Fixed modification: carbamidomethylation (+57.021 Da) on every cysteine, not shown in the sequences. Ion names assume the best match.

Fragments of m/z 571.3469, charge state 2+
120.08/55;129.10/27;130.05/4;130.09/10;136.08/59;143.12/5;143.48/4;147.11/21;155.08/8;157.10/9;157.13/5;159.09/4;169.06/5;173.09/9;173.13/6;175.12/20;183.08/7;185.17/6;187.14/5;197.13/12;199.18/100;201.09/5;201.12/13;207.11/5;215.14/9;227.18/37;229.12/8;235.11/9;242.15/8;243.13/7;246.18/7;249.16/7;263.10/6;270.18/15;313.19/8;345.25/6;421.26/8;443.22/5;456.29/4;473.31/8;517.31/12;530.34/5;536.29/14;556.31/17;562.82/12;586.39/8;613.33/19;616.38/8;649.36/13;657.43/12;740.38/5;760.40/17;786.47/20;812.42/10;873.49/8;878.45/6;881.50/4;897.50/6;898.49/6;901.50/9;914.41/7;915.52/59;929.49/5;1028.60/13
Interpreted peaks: y1 +K (147.11), y2 +V (246.18), y3 +V (345.25), y4 +Q (473.31), y5 +L (586.39), y6 +A (657.43), y7 +E (786.47), y8 +E (915.52), y9 +L (1028.60), b2 +LL (227.18), y1-H2O (129.10), y1-NH3 (130.09), y4-NH3 (456.29), y8-H2O (897.50), y8-NH3 (898.49), a2 (199.18), int ALQ (313.19)
Possible peptides:
- LLEEALQVVK - 99%
Elemental formula: C52H92N12O16 | Calculated monoisotopic mass: 1140.6754 Da | Cleavages seen: 9 of 9 | Residues whose order the peaks leave open: none

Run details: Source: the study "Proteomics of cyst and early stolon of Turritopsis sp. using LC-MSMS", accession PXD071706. Digestion: trypsin. Acquired on LTQ Orbitrap with HCD.